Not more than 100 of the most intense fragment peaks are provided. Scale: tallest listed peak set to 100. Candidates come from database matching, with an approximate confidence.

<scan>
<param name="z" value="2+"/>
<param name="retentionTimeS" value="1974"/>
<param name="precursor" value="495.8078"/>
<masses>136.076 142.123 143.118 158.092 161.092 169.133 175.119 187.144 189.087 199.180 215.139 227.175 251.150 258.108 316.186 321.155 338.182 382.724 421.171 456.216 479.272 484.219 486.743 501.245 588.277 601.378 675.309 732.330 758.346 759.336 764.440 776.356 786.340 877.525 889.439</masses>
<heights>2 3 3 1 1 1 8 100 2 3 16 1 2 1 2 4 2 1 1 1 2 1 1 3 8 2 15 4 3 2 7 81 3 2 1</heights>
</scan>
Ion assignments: 175.119 (y1), 601.378 (y4), 764.440 (y5), 382.724 (y5++), 877.525 (y6), 227.175 (b2), 158.092 (y1-NH3), 199.180 (a2), 136.076 (immonium Y)
Best match: ILYK(gg)AIR, 90%
Mods: a diglycine remnant of ubiquitin on K4
Molecular formula: C46H79N13O11
Precursor mass error: -1.2 ppm
Bond coverage: 4 of 6
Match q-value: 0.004
Species: Phaffia rhodozyma
Observed mass: 989.601 Da

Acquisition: The sample comes from Phaffia rhodozyma. Sample conditions: strain: CBS 6938; material: cells; time: 12 h culture; extract: K-ε-GG ubiquitin remnant peptide enrichment. Proteolysis: trypsin. The measurements used Q Exactive HF-X as the mass spectrometer and HCD for fragmentation.